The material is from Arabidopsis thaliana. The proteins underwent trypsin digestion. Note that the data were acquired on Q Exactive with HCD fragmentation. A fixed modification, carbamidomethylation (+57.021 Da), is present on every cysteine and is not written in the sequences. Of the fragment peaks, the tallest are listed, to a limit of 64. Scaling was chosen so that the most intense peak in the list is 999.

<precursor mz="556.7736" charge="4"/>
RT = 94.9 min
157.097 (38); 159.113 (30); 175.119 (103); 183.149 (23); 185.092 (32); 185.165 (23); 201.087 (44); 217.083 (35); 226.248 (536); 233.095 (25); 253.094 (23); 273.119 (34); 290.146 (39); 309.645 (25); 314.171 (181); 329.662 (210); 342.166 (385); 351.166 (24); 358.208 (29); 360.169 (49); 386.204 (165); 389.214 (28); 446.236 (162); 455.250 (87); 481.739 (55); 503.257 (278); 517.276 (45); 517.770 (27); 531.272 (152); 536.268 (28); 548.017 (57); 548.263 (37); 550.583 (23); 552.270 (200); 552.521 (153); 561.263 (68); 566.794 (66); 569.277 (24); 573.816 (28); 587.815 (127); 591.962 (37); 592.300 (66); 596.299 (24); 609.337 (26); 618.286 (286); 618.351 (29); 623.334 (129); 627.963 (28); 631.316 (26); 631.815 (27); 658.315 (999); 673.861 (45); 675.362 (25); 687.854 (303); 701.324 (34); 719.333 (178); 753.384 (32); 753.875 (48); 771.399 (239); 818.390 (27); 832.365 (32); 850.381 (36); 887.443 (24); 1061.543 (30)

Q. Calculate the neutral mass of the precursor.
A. 2223.065 Da. Working: subtract the proton mass 1.00728 from the m/z, then multiply by 4.

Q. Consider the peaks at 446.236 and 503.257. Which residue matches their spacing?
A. The residue matching the gap of 57.021 is glycine (G), residue mass 57.021.

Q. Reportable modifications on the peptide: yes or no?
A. No modifications to list.

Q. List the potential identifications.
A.
  DHDKPIQQVIAEMTDGGVDR	0.99

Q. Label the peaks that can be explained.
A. 175.119 y1 +R, 290.146 y2 +D, 389.214 y3 +V, 446.236 y4 +G, 503.257 y5 +G, 618.286 y6 +D, 309.645 y6++, 719.333 y7 +T, 360.169 y7++, 850.381 y8 +M, 253.094 b2 +DH, 481.739 b8++, 1061.543 b9 +V, 531.272 b9++, 587.815 b10++ +I, 623.334 b11++ +A, 687.854 b12++ +E, 536.268 b14+++ +MT, 273.119 y2-NH3, 701.324 y7-H2O, 351.166 y7-H2O++, 832.365 y8-H2O, 552.270 precursor-H2O++++, 552.521 precursor-NH3++++, 314.171 int(IAE)

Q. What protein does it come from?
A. Alcohol dehydrogenase class-P (ADH1, P06525), residues 248 to 267 (shared; other genes: 3).

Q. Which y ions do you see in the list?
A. y1, y2, y3, y4, y5, y6, y7 and y8.